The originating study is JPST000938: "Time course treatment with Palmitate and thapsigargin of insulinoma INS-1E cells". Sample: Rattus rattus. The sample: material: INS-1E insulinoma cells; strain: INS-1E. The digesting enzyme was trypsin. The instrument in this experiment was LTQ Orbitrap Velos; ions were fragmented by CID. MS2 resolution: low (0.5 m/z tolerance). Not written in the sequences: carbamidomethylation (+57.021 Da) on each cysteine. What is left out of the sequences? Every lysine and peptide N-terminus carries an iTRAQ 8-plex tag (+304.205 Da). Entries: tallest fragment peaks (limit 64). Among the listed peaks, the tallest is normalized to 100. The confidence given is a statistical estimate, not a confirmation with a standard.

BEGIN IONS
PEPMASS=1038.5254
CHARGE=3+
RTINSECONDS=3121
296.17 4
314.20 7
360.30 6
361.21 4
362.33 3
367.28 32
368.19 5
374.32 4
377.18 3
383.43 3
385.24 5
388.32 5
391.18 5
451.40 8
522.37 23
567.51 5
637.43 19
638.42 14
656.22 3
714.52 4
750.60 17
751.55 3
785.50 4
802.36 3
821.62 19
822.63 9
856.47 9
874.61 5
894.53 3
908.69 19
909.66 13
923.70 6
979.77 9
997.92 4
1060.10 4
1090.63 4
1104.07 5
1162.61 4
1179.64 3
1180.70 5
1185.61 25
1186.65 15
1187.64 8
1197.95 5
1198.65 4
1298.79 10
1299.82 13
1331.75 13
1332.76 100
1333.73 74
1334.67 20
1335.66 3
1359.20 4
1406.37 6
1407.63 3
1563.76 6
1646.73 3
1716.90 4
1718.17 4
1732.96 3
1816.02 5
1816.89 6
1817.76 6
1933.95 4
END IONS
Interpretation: EFFQDDVFPDTAVTW[Dioxidation]ASALDAK (strong, 90%)
Modifications: dioxidation on W15
Chemical formula: C128[13C]14H209N31[15N]2O45
Precursor mass error: +1.7 ppm
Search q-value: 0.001
Protein match: Coronin-7 (Coro7, O35828)
Observed mass: 3112.554 Da
Stretches of unproven order: E1-Q4, D5-V7, P9-D10, T11-A12, T14-W15, A16-S17
Assignments: y1 (451.40), y2 (522.37), y3 (637.43), y4 (750.60), y4 iso1 (751.55), y12++ (785.50), y5 (821.62), y5 iso1 (822.63), b4 (856.47), y6 or b13++ (908.69), y7 (979.77), y8-H2O (1179.64), y8-NH3 (1180.70), b7 (1185.61), b7 iso1 (1186.65), y9 (1298.79), y21-H2O++ (1331.75), b8 (1332.76), b8 iso1 (1333.73), b12 (1716.90), b13 (1816.02), b13 iso1 (1816.89)